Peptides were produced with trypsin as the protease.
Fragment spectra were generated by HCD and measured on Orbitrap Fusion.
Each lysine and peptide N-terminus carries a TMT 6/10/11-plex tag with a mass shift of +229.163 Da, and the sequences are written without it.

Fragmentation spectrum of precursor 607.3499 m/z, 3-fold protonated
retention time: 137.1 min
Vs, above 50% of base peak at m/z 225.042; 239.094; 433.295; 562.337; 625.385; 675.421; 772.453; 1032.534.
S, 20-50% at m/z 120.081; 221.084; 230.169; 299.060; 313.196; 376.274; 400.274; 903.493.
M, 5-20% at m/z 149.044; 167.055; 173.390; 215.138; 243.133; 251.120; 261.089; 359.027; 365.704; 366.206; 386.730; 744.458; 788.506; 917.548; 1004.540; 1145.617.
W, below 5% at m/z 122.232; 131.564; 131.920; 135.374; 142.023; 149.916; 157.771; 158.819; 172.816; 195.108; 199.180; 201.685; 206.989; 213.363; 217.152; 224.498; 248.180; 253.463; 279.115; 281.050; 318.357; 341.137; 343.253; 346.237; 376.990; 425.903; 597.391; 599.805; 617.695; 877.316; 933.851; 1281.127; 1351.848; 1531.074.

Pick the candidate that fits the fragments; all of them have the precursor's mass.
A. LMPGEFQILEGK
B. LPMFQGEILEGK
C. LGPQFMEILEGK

C, which is LGPQFMEILEGK.

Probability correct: 0.99
Peak annotations:
ion	m/z
imm. F	120.081
internal EI-CO	215.138
y2++	217.152
whole tag	230.169
internal EI	243.133
internal FM-CO	251.120
internal ME	261.089
internal FM	279.115
b1	343.253
y1	376.274
b2	400.274
y2	433.295
y3	562.337
a4	597.391
b4	625.385
y4	675.421
a5	744.458
b5	772.453
y5	788.506
b6	903.493
y6	917.548
a7	1004.540
b7	1032.534
b8	1145.617